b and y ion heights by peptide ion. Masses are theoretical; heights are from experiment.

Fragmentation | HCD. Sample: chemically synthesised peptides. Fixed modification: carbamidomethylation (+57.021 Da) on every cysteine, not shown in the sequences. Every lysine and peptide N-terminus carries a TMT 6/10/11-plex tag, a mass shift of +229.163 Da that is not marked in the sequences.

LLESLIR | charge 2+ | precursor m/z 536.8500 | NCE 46
```
175.119:100% y1
288.203:9% y2
343.254:47% b1
401.287:5% y3
456.338:32% b2
488.319:29% y4
585.381:63% b3
617.362:6% y5
672.413:65% b4
730.446:11% y6
785.497:8% b5
```

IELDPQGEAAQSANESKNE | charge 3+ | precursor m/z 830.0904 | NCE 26
```
262.103:13% y2
472.297:5% b2
554.278:8% y8^2
585.381:10% b3
618.307:18% y9^2
619.361:18% y3
653.825:8% y10^2
700.408:100% b4
706.393:62% y4
797.461:5% b5
835.436:26% y5
925.519:51% b6
949.479:59% y6
982.541:13% b7
1020.516:33% y7
1107.548:46% y8
1111.583:31% b8
1114.084:13% b17^2
1182.620:23% b9
1235.607:18% y9
1253.657:23% b10
1306.644:8% y10
1381.716:5% b11
```

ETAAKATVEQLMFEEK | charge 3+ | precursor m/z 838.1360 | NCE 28
```
680.398:50% b9^2
744.427:100% b10^2
781.429:50% y4
800.969:100% b11^2
866.489:100% b12^2
```

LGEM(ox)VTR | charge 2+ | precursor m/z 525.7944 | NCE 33
```
175.119:100% y1
276.167:11% y2
343.254:36% b1
400.276:13% b2
522.270:11% y4
529.318:66% b3
676.354:30% b4
708.334:16% y6
775.422:29% b5
876.470:19% b6
```

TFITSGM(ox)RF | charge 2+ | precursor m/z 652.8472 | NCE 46
```
166.086:20% y1
322.187:17% y2
331.218:57% b1
478.286:100% b2
591.370:67% b3
692.418:27% b4
779.450:15% b5
836.472:23% b6
```

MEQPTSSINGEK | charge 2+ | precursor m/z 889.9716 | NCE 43
```
361.211:65% b1
376.276:51% y1
490.253:100% b2
505.318:9% y2
562.340:27% y3
618.312:54% b3
676.383:24% y4
715.365:5% b4
789.467:7% y5
816.412:7% b5
876.499:7% y6
903.444:5% b6
963.531:8% y7
990.476:6% b7
1064.578:3% y8
1103.560:2% b8
1161.631:13% y9
1217.603:2% b9
1274.625:1% b10
```

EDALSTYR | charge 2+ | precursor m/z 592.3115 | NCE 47
```
175.119:71% y1
338.182:17% y2
359.213:20% b1
439.230:7% y3
474.240:100% b2
526.262:8% y4
545.277:88% b3
639.346:4% y5
658.361:35% b4
710.383:38% y6
745.393:18% b5
825.410:8% y7
846.441:2% b6
```

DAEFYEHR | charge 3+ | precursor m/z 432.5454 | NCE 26
```
156.593:5% y2^2
175.119:13% y1
221.114:3% y3^2
302.646:20% y4^2
312.178:37% y2
345.197:6% b1
376.180:17% y5^2
416.234:30% b2
441.220:53% y3
476.220:1% y7^2
545.277:100% b3
561.259:2% b7^2
604.284:56% y4
692.345:53% b4
751.352:13% y5
855.409:6% b5
984.451:3% b6
```

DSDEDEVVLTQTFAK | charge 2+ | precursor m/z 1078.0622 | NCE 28
```
345.197:30% b1
376.276:54% y1
447.313:27% y2
547.256:68% b3
594.381:22% y3
695.429:49% y4
791.326:100% b5
823.488:40% y5
920.368:61% b6
924.535:60% y6
1019.437:64% b7
1037.619:89% y7
1118.505:77% b8
1136.688:50% y8
1231.589:53% b9
1332.637:21% b10
1364.799:68% y10
```

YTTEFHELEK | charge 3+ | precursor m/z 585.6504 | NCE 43
```
376.276:57% y1
393.234:25% b1
442.756:6% y5^2
494.281:20% b2
504.753:9% b6^2
505.318:42% y2
569.274:6% b7^2
595.329:26% b3
618.402:45% y3
724.371:100% b4
747.445:31% y4
871.440:41% b5
884.504:4% y5
```

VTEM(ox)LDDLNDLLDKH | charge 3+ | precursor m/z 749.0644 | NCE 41
```
156.077:88% y1
257.171:25% y2^2
314.684:20% y3^2
329.239:48% b1
371.226:15% y4^2
427.768:9% y5^2
430.286:36% b2
485.282:4% y6^2
513.335:99% y2
542.303:4% y7^2
559.329:100% b3
598.845:2% y8^2
628.362:63% y3
706.364:71% b4
741.446:52% y4
819.448:12% b5
854.530:16% y5
934.475:12% b6
969.557:15% y6
1049.502:40% b7
1083.600:9% y7
1162.586:3% b8
1391.656:2% b10
```

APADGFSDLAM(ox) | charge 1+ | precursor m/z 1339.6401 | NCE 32
```
166.053:1% y1
237.090:2% y2
301.207:41% b1
398.260:3% b2
469.297:9% b3
584.324:87% b4
641.346:10% b5
788.414:18% b6
875.446:10% b7
990.473:100% b8
1039.440:9% y10
1103.557:33% b9
1174.594:28% b10
```

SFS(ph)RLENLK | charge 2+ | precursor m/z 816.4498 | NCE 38
```
317.202:27% b1
376.276:100% y1
464.271:20% b2
489.360:26% y2
501.319:29% y6^2
603.403:57% y3
732.445:31% y4
845.529:35% y5
1001.630:17% y6
```

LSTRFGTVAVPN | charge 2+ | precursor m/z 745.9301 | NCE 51
```
133.061:31% y1
230.114:100% y2
343.254:60% b1
430.286:47% b2
446.266:3% b6^2
496.790:9% b7^2
531.334:28% b3
687.435:8% b4
834.503:6% b5
891.525:10% b6
960.526:3% y9
992.573:9% b7
1091.641:8% b8
1162.678:3% b9
```